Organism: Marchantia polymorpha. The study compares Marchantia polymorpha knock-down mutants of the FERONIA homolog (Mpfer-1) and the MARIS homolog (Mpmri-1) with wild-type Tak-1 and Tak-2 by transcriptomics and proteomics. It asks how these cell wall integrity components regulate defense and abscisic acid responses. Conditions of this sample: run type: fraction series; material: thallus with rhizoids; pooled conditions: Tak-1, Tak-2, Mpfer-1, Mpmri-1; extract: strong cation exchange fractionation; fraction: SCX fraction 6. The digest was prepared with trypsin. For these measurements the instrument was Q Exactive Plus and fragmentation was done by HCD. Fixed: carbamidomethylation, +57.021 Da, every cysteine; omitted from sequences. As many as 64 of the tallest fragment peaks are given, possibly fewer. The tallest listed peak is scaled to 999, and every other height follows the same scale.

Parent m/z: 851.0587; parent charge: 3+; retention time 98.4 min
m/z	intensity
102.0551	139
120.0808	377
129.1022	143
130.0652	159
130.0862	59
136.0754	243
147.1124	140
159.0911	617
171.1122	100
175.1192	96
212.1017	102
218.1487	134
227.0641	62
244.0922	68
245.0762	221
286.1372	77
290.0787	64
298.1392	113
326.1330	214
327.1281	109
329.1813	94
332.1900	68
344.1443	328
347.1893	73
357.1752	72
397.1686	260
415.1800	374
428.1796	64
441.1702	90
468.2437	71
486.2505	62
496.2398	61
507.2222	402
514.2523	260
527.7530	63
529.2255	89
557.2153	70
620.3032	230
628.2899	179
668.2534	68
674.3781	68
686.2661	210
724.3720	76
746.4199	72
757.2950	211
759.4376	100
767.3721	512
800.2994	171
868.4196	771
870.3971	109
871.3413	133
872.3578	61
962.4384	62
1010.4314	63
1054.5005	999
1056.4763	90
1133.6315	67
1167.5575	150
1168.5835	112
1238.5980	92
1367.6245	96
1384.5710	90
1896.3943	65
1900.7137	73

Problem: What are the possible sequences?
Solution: EDVAVNPNDTEEAIWTFLCEAK
Estimated probability: 99%

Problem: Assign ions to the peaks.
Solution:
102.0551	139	a1
120.0808	377	imm. F
129.1022	143	y1-H2O
130.0652	159	n/a
130.0862	59	y1-NH3
136.0754	243	n/a
147.1124	140	y1
159.0911	617	imm. W
171.1122	100	internal VA
175.1192	96	n/a
212.1017	102	internal NP
218.1487	134	y2
227.0641	62	b2-H2O
244.0922	68	n/a
245.0762	221	b2
286.1372	77	internal DVA
290.0787	64	internal CE
298.1392	113	n/a
326.1330	214	b3-H2O
327.1281	109	internal PND
329.1813	94	y3-H2O
332.1900	68	n/a
344.1443	328	b3
347.1893	73	y3
357.1752	72	n/a
397.1686	260	b4-H2O
415.1800	374	b4
428.1796	64	n/a
441.1702	90	internal NPND
468.2437	71	n/a
486.2505	62	a5
496.2398	61	b5-H2O
507.2222	402	y4
514.2523	260	b5
527.7530	63	y8 2+
529.2255	89	n/a
557.2153	70	internal PNDTE
620.3032	230	y5
628.2899	179	b6
668.2534	68	n/a
674.3781	68	n/a
686.2661	210	n/a
724.3720	76	n/a
746.4199	72	n/a
757.2950	211	n/a
759.4376	100	n/a
767.3721	512	y6
800.2994	171	n/a
868.4196	771	y7
870.3971	109	n/a
871.3413	133	n/a
872.3578	61	n/a
962.4384	62	y16 2+
1010.4314	63	n/a
1054.5005	999	y8
1056.4763	90	n/a
1133.6315	67	n/a
1167.5575	150	n/a
1168.5835	112	n/a
1238.5980	92	n/a
1367.6245	96	n/a
1384.5710	90	b13
1896.3943	65	n/a
1900.7137	73	n/a
Likely also present: NEIVDTNGAGDSFVGGFLSQLVQGK [z=3] - b2 244.0922, y3 332.1900, b3 357.1752, y7 759.4376, y11 1133.6315